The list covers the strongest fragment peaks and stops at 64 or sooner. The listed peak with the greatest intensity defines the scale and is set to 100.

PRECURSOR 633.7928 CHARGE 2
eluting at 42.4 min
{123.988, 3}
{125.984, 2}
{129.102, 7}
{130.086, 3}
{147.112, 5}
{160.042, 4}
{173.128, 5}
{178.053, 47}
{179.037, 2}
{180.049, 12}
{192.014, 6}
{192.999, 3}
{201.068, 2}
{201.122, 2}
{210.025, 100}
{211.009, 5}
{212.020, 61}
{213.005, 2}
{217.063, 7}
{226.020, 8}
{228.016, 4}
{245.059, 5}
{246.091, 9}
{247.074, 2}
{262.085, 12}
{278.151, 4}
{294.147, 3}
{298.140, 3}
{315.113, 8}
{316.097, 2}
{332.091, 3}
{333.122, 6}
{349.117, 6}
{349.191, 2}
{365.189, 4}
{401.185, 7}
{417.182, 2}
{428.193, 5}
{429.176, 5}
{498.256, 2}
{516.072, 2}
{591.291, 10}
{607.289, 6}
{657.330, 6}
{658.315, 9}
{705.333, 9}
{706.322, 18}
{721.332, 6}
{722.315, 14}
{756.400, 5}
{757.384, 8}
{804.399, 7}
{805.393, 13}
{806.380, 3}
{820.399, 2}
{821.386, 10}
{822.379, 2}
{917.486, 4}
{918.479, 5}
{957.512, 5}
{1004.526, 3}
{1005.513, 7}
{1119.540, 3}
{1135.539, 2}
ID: M[Oxidation]NSLVN[Deamidated]NQAMK (prob. 0.95)
Modified residues: oxidation on M1 and deamidation on N6; Bonds covered: 9 of 10; Order taken from the database: N7-Q8
Peaks accounted for: y(6) 706.32; y(7) 805.39; b(2) 262.09; y(5) 591.29; y(9) 1005.51; y(1)-H2O 129.10; b(3) 349.12; y(8) 918.48; y(1) 147.11; b(2)-NH3 245.06; y(2) 278.15; b(3)-NH3 332.09; y(1)-NH3 130.09; y(10) 1119.54; y(3) 349.19

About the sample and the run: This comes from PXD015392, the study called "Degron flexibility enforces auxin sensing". Sample organism: Arabidopsis thaliana. In vitro reconstitution of auxin-triggered, SCF-TIR1-dependent ubiquitylation of the Arabidopsis AUX/IAA proteins IAA7 and IAA12, analysed by LC-MS to map ubiquitylated lysines. Related experiments use DSBU crosslinking mass spectrometry of TIR1-AUX/IAA complexes with and without auxin. Protease for the digest: trypsin. The data come from Q Exactive Plus.